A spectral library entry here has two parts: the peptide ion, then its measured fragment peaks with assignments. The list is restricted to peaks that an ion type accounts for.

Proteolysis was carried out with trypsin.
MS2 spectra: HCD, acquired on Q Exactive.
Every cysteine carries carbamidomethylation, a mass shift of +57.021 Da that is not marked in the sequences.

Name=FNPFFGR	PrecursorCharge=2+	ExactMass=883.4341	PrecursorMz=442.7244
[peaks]
[70.0659,44] (immonium P)
[87.0557,1] (immonium N)
[120.0810,100] (immonium F)
[158.0933,2] (y1-NH3+)
[175.1185,11] (y1+)
[217.1331,20] (internal PF-CO)
[232.1398,6] (y2+)
[234.1240,8] (a2+)
[245.0920,25] (b2-NH3+)
[245.1284,11] (internal PF)
[262.1189,22] (b2+)
[312.1682,53] (y5++)
[352.1635,16] (internal FFG)
[362.1819,2] (y3-NH3+)
[379.2083,25] (y3+)
[392.1952,1] (internal PFF)
[434.2084,1] (p-NH3++)
[526.2761,20] (y4+)
[606.3041,3] (y5-NH3+)
[623.3293,88] (y5+)
$$$$
P(correct): 99%

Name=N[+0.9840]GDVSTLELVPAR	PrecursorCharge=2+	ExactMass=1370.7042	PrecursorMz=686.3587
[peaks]
[175.1191,34] (y1+)
[288.0824,82] (b3+)
[343.2090,100] (y3+)
[359.1547,32] (a4+)
[387.1519,31] (b4+)
[442.2786,28] (y4+)
[555.3599,27] (y5+)
[684.4055,50] (y6+)
[797.4894,37] (y7+)
[898.5427,31] (y8+)
[985.5650,99] (y9+)
$$$$
P(correct): 98%